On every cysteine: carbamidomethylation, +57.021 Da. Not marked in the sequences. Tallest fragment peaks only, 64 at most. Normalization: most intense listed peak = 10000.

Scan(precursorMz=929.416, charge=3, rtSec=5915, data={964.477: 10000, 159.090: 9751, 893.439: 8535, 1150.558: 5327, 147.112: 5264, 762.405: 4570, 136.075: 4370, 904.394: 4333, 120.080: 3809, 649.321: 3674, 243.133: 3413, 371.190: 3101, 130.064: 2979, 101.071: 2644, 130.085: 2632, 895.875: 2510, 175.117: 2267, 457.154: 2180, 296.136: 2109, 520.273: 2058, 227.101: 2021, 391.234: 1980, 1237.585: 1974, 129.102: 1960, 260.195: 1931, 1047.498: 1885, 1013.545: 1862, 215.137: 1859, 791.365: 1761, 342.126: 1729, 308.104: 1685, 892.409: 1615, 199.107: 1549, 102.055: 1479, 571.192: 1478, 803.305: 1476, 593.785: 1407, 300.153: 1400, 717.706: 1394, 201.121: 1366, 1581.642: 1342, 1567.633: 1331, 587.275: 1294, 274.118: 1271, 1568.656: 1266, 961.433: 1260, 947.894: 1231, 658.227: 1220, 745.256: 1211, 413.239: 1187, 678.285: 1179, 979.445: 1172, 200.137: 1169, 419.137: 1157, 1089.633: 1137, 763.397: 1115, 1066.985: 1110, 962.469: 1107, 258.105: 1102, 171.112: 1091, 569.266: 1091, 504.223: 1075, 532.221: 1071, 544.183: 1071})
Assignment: IEQFCITSPEDDNSWAMLEEMLK
Conf.: almost certain, 99%
Modified residues: only the fixed ones; Molecular formula: C120H184N28O42S3; Theoretical neutral mass: 2785.2285 Da; Explained intensity: 71%; Backbone bonds with an ion: 16 of 22; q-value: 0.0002; Protein match: serine--tRNA ligase (AXG93_1842s1150, A0A176WFL7); Measured neutral mass: 2785.226 Da; Order not fixed by the main ion series: I1-E2, F4-C5, P9-N13
Peak identities:
964.477 → y8+
159.090 → imm W
893.439 → y7+
1150.558 → y9+
147.112 → y1+
762.405 → y6+
904.394 → y15++
120.080 → imm F
649.321 → y5+
243.133 → b2+
371.190 → b3+
101.071 → imm Q
130.085 → y1-NH3+
895.875 → y15-NH3++
457.154 → int. PEDD
520.273 → y4+
227.101 → int. PE
391.234 → y3+
1237.585 → y10+
129.102 → y1-H2O+
260.195 → y2+
215.137 → a2+
791.365 → b6+
342.126 → int. PED
308.104 → int. FC
892.409 → b7+
199.107 → int. PE-CO
102.055 → imm E
571.192 → int. PEDDN
274.118 → int. CI
961.433 → b8-H2O+
947.894 → y16++
658.227 → int. PEDDNS
678.285 → b5+
979.445 → b8+
258.105 → int. EQ

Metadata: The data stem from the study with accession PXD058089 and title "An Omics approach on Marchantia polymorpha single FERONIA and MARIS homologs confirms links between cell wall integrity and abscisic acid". The sample was sourced from Marchantia polymorpha. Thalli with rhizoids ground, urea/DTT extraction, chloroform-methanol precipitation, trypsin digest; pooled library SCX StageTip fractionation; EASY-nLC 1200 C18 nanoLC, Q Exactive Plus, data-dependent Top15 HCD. Experimental condition: run type: fraction series; material: thallus with rhizoids; pooled conditions: Tak-1, Tak-2, Mpfer-1, Mpmri-1; extract: strong cation exchange fractionation; fraction: SCX fraction 7. Proteins were subjected to digestion with trypsin. Acquisition details: instrument Q Exactive Plus, fragmentation HCD.